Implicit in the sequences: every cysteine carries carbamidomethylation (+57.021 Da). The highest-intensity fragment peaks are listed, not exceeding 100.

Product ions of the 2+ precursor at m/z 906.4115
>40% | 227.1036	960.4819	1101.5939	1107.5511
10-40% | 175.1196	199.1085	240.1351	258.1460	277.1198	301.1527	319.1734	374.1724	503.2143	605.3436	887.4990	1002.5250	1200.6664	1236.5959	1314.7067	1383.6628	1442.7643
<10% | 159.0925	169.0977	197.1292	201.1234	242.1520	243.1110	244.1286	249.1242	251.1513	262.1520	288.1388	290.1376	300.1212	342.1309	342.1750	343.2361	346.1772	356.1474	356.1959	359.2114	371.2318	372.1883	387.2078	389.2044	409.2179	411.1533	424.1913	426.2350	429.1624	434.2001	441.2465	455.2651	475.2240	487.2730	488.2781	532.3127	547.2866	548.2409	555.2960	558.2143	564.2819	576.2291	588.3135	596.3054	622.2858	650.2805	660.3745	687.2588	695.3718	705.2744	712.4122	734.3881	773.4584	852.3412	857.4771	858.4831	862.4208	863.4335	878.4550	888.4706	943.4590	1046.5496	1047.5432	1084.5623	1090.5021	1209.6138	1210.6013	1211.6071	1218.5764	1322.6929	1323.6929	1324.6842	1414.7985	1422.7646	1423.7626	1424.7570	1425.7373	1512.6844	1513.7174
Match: SDPEFEFPEEPVFSR
Estimated confidence: 0.99
Modified residues: none
Formula: C83H114N18O28
Error: +1.9 ppm
Intensity explained: 39%
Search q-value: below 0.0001
Observed mass: 1810.808 Da
Order taken from the database: S1-P3, P11-V12
Peak annotations: y8 at 960.4819, y9 at 1107.5511, y10 at 1236.5959, y5 at 605.3436, y11 at 1383.6628, int(PEFE) at 503.2143, int(PEF) at 374.1724, y1 at 175.1196, b6 at 705.2744, y6 at 734.3881, b4 at 429.1624, b5 at 576.2291, y7 at 863.4335, int(PEFEF) at 650.2805, b7 at 852.3412, y10-H2O at 1218.5764, b6-H2O at 687.2588, y5-NH3 at 588.3135, y2 at 262.1520, b5-H2O at 558.2143, y3 at 409.2179, y8-NH3 at 943.4590, int(FEF) at 424.1913, b4-H2O at 411.1533, b3 at 300.1212, int(DPE) at 342.1309, int(PEE) at 356.1474, a5 at 548.2409

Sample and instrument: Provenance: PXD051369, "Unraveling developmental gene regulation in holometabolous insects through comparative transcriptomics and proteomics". Organism of origin: Bombyx mori. Conditions of this sample: material: whole animal; time: pupa, day 3 post-pupation; stage: pupa. Proteins were digested with trypsin. Precursors were fragmented using HCD; instrument: Orbitrap Exploris 480.